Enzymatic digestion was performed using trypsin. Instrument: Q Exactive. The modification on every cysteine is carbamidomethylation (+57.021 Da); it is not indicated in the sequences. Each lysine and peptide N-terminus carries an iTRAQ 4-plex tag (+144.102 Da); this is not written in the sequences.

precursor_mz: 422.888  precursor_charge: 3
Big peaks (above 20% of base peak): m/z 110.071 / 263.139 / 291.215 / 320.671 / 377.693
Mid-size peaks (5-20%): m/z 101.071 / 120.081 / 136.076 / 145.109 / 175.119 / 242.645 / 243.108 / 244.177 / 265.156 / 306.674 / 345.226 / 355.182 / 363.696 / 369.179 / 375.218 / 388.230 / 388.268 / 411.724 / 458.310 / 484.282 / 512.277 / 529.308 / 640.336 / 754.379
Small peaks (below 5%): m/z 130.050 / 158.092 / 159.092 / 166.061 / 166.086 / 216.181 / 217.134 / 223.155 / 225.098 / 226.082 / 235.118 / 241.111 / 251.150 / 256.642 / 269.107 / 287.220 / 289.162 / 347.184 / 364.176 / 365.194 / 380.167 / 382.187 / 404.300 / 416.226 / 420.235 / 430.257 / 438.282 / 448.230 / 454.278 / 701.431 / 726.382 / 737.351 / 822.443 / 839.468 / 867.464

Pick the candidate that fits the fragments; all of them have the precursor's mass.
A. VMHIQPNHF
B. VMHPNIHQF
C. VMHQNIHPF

C, which is VMHQNIHPF.

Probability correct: 0.99
Peak labels: [(101.071, "imm. Q"), (110.071, "imm. H"), (120.081, "imm. F"), (145.109, "intact tag"), (166.086, "y1"), (216.181, "a1"), (223.155, "int(IH-CO)"), (235.118, "int(HP)"), (241.111, "int(MH-CO)"), (243.108, "int(QN)"), (244.177, "b1"), (251.150, "int(IH)"), (256.642, "b3²⁺"), (263.139, "y2"), (269.107, "int(MH)"), (320.671, "b4²⁺"), (365.194, "int(NIH)"), (369.179, "b5-NH3²⁺"), (375.218, "b2"), (377.693, "b5²⁺"), (380.167, "int(HQN)"), (382.187, "y3-H2O"), (484.282, "a3"), (512.277, "b3"), (640.336, "b4"), (726.382, "a5"), (737.351, "b5-NH3"), (754.379, "b5"), (839.468, "a6"), (867.464, "b6")]